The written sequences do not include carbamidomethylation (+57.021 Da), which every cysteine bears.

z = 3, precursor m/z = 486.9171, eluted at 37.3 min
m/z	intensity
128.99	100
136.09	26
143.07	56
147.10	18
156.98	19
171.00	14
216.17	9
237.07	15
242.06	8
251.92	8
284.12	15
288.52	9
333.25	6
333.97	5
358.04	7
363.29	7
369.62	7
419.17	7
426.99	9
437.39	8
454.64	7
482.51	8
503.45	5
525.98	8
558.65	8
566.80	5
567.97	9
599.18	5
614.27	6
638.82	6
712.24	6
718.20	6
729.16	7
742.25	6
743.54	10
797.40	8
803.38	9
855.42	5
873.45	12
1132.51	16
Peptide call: GVAVSTATCSQLHK
P(correct): 90%
Monoisotopic mass: 1457.7297 Da
Share of listed intensity explained: 51%
Cleavages seen: 5 of 13
Precursor neutral mass: 1457.729 Da
Residues whose order the peaks leave open: G1-V2, A3-V4, S5-A7, T8-L12
Assigned peaks: 128.99 -> a(2) or y(1)-H2O, 143.07 -> y(2)++, 147.10 -> y(1), 156.98 -> b(2), 284.12 -> y(2), 437.39 -> y(7)++, 566.80 -> y(10)++, 855.42 -> y(7)-H2O, 873.45 -> y(7), 1132.51 -> y(10)

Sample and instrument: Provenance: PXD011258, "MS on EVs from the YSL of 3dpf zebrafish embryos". Species of origin: Danio rerio. Cleaved with trypsin. Peptides were fragmented with HCD and the spectra were recorded on LTQ Orbitrap. Low-resolution MS/MS; allow 0.5 m/z on fragment masses.